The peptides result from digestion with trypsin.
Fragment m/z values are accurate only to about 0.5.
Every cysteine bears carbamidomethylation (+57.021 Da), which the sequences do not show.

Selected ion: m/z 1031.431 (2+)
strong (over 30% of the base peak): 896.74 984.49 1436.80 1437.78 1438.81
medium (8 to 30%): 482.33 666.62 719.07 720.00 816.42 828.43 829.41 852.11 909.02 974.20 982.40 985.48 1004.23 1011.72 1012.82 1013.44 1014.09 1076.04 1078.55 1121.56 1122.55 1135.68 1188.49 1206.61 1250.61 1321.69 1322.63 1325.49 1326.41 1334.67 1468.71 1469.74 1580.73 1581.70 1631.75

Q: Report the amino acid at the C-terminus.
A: That is lysine (K).

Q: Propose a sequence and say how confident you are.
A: DMLAYFAEHGAQMDGYDK
Estimated probability: 99%

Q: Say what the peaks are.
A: 482.33 y4, 816.42 y14 2+, 852.11 y15 2+, 974.20 y17 2+, 984.49 y9, 985.48 y9 13C, 1078.55 b9, 1121.56 y10, 1122.55 y10 13C, 1135.68 b10, 1206.61 b11, 1250.61 y11, 1321.69 y12, 1322.63 y12 13C, 1334.67 b12, 1468.71 y13, 1469.74 y13 13C, 1580.73 b14, 1581.70 b14 13C, 1631.75 y14

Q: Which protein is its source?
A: SM/Sec1-family protein (CHLRE_11g467699v5, A0A2K3D7R4), residues 395 to 412.

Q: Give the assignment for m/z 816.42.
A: The peak at m/z 816.42 is assigned to y14 2+, which represents the last 14 residues (YFAEHGAQMDGYDK), charge 2+.

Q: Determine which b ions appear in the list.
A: b9, b10, b11, b12 and b14.